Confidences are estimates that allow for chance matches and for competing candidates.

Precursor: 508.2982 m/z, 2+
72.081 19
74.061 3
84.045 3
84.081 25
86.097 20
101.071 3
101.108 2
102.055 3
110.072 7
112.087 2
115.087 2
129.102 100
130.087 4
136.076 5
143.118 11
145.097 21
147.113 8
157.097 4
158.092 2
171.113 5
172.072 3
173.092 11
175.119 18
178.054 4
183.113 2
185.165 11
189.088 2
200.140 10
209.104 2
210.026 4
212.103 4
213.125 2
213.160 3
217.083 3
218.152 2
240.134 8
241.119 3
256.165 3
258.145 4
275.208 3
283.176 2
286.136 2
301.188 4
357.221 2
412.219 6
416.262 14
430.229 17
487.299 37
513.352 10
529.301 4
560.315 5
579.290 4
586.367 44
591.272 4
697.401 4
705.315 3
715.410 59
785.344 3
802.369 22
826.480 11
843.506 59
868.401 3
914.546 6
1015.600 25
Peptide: TAKEVAGAIR
Chance of being right: 99%
Other candidates: n/a
Monoisotopic mass: 1014.5822 Da
Intensity explained: 62%
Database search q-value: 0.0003
Measured neutral mass: 1014.582 Da
Residues whose order the peaks leave open: G7-I9
Fragment ions:
175.119 y1 +R
416.262 y4 +GAI
487.299 y5 +A
586.367 y6 +V
715.410 y7 +E
843.506 y8 +K
914.546 y9 +A
173.092 b2 +TA
301.188 b3 +K
430.229 b4 +E
529.301 b5 +V
158.092 y1-NH3
697.401 y7-H2O
826.480 y8-NH3
283.176 b3-H2O
412.219 b4-H2O
74.061 a1
145.097 a2
143.118 int. VA-CO
171.113 int. VA
200.140 int. AK
240.134 int. KE-H2O
258.145 int. KE
72.081 immonium V
84.045 immonium E-H2O
84.081 immonium K-NH3
86.097 immonium L/I
101.108 immonium K
102.055 immonium E
112.087 immonium R-NH3

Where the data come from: Species in the dataset: Chlamydomonas reinhardtii and Saccharomyces cerevisiae. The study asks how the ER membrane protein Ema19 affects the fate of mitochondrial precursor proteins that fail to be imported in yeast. Recorded for this sample: material: cell lysate; medium: full medium with 2% glucose; extract: GFP-Trap co-immunoprecipitation, on-bead tryptic digest. Peptides were produced with trypsin as the protease. Measured on Q Exactive HF. The software merged each recognised isotope cluster into one peak at charge 1.